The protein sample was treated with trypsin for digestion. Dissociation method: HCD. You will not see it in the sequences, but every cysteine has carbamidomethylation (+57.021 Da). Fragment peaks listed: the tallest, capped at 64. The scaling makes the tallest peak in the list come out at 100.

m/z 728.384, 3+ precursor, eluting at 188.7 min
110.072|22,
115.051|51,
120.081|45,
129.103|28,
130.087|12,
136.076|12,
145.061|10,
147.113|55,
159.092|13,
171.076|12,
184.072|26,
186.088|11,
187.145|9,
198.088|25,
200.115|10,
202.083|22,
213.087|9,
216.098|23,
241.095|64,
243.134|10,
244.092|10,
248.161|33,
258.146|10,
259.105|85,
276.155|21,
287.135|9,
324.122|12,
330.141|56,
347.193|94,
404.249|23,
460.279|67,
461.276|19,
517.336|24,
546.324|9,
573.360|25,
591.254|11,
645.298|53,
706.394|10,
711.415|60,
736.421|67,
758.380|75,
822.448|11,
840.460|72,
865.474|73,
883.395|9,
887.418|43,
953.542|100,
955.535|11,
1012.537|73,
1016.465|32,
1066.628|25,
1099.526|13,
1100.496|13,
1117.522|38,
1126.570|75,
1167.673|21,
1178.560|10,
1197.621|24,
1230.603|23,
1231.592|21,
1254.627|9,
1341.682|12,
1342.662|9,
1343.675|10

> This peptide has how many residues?
Its length is 20 residues.

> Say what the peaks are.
{"y1 +K": 147.113, "y2 +T": 248.161, "y4 +GV": 404.249, "y5 +L": 517.336, "y7 +GH": 711.415, "y8 +E": 840.460, "y9 +L": 953.542, "y10 +I": 1066.628, "y11 +T": 1167.673, "b1 +(+43.01)-R": 200.115, "b6": 645.298, "b7 +I": 758.380, "b8 +E": 887.418, "b9 +E": 1016.465, "b10 +T": 1117.522, "b11 +I": 1230.603, "b12 +L": 1343.675, "y1-H2O": 129.103, "y1-NH3": 130.087, "y8-H2O": 822.448, "b10-NH3": 1100.496, "int GVT": 258.146, "imm(H)": 110.072}

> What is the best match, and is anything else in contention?
(+43.01)-RTGETGIEETILEGHLGVTK [0.99]

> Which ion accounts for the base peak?
The ion at m/z 953.542 is y9, corresponding to the last 9 residues (LEGHLGVTK), charge 1+.

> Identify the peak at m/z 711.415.
m/z 711.415 is identified as y7, representing the last 7 residues (GHLGVTK), charge 1+.

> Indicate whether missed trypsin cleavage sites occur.
Yes: after R1 (1 in all).

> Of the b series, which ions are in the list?
b1, b6, b7, b8, b9, b10, b11 and b12.